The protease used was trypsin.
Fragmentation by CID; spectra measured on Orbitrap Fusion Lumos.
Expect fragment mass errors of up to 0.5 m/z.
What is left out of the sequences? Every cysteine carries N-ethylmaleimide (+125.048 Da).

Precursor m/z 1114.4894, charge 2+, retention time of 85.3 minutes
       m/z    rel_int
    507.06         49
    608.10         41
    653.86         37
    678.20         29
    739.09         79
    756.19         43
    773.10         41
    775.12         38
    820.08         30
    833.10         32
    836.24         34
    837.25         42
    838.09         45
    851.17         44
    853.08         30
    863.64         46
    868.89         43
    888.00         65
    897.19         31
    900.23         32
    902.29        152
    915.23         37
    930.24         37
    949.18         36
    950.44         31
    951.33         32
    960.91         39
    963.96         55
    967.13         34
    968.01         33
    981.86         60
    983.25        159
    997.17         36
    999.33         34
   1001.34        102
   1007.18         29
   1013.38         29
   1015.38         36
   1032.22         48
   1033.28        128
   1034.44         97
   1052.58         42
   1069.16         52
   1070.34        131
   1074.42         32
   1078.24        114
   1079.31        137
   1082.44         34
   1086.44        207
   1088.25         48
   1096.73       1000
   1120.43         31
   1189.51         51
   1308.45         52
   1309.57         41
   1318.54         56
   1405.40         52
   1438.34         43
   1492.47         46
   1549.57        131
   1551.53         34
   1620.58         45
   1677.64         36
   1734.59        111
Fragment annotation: 507.06 y4 | 739.09 y6 | 902.29 y7 | 960.91 y18^2 | 1033.28 y19-H2O^2 | 1070.34 y8-H2O | 1088.25 y8 | 1189.51 y9 | 1308.45 b14-H2O | 1309.57 b14-H2O 13C | 1318.54 y10 | 1405.40 y11 | 1492.47 y12 | 1549.57 y13 | 1677.64 y15 | 1734.59 y16
Possible peptides:
1) SGYSVGGAGSSETWYMTAFNR (99%)
Molecular formula: C97H138N26O33S
Theoretical neutral mass: 2226.9640 Da
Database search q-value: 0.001
Neutral mass: 2226.964 Da
Termini: one end was not made by the enzyme